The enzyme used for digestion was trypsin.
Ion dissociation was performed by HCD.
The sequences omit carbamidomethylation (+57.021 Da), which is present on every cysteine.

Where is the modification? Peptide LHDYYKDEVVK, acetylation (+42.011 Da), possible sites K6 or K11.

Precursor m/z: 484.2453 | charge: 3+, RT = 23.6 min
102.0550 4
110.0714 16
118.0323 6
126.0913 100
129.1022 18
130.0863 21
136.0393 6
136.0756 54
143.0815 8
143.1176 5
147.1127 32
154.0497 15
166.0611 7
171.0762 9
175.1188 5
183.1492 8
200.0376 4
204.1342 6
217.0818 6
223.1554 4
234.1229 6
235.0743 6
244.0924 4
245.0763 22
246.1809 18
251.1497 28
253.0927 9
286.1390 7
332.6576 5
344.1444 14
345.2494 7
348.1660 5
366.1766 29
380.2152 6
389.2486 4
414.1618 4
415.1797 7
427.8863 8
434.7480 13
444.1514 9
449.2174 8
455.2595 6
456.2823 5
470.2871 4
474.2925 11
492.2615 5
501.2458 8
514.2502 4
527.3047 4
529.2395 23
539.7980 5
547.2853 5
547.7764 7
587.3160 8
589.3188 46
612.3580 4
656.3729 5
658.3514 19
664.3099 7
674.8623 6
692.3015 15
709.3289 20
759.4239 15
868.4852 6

Localized to K6: LHDYYK[+42.0106]DEVVK. Ion evidence (y1 at 147.1127, y2 at 246.1809 and y5 at 589.3188) fits K6, not K11.

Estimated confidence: probable, 90%
Identified fragments:
102.0550 → imm E
110.0714 → imm H
126.0913 → imm K(ac)-NH3
129.1022 → y1-H2O
130.0863 → y1-NH3
136.0756 → imm Y
143.1176 → imm K(ac)
147.1127 → y1
217.0818 → DE-CO internal
223.1554 → a2
245.0763 → DE internal
246.1809 → y2
251.1497 → b2
253.0927 → HD internal
286.1390 → K[+42.0106]D internal
344.1444 → DEV internal
345.2494 → y3
348.1660 → b3-H2O
366.1766 → b3
380.2152 → y6²⁺
415.1797 → K[+42.0106]DE internal
456.2823 → y4-H2O
474.2925 → y4
501.2458 → a4
514.2502 → K[+42.0106]DEV internal
529.2395 → b4
589.3188 → y5
664.3099 → a5
692.3015 → b5
759.4239 → y6